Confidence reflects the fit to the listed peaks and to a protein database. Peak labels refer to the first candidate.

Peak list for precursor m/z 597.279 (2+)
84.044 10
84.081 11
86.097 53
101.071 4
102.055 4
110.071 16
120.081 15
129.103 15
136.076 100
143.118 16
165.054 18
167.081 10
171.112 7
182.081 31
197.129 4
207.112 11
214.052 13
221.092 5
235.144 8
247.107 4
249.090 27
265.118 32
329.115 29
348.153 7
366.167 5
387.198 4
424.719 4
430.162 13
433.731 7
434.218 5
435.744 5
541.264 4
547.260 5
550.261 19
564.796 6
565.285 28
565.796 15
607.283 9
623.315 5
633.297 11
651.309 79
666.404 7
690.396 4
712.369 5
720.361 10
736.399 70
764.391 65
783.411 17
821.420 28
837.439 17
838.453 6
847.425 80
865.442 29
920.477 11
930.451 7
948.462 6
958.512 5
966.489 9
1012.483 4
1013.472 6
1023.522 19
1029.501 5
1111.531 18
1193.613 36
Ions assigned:
mz,ion
182.081,y1 +Y
329.115,y2 +M(+15.99)
430.162,y3 +T
387.198,b3 +RTE
550.261,b4 +Y
651.309,b5 +T
764.391,b6 +I
865.442,b7 +T
1012.483,b8 +M(+15.99)
265.118,y2-CH4SO
366.167,y3-CH4SO
633.297,b5-H2O
847.425,b7-H2O
623.315,a5
736.399,a6
249.090,int. TM(+15.99)
84.044,immonium E-H2O
86.097,immonium L/I
102.055,immonium E
136.076,immonium Y
First choice: RTEYTITM(+15.99)Y
Estimated confidence: confident, 99%
Molecular formula: C52H80N12O18S
Calculated monoisotopic mass: 1192.5434 Da
Backbone bonds with an ion: 6 of 8
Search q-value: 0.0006
Source protein: Serine/threonine-protein kinase/endoribonuclease IRE1 (ERN1, O75460)
Precursor neutral mass: 1192.543 Da
Order not shown by the fragments: R1-E3

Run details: Source species: Homo sapiens. The sample: extract: MHC class I immunoprecipitated peptides. Prep note: protease digestion skipped. The data come from orbitrap.